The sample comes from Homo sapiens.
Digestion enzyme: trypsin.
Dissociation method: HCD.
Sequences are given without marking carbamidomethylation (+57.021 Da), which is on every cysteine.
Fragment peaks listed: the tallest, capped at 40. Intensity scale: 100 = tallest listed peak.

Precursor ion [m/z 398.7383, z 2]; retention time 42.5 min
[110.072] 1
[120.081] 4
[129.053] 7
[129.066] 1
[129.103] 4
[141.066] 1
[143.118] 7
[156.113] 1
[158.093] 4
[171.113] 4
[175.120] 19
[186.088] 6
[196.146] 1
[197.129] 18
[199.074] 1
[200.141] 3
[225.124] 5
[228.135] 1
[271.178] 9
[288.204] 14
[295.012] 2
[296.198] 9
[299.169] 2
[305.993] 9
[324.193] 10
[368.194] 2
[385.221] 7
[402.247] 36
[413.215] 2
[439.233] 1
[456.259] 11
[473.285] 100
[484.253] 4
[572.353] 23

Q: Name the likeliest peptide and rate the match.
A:
1. [Gln->pyro-Glu]-QLVANLR (99%)

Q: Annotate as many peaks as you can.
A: int. VA-CO at 143.12, y1-NH3 at 158.09, int. VA at 171.11, y1 at 175.12, int. AN at 186.09, a2 at 197.13, int. NL-CO at 200.14, b2 at 225.12, int. NL at 228.14, y2-NH3 at 271.18, y2 at 288.20, a3 at 296.20, b3 at 324.19, y3-NH3 at 385.22, y3 at 402.25, y4-NH3 at 456.26, y4 at 473.29, y5 at 572.35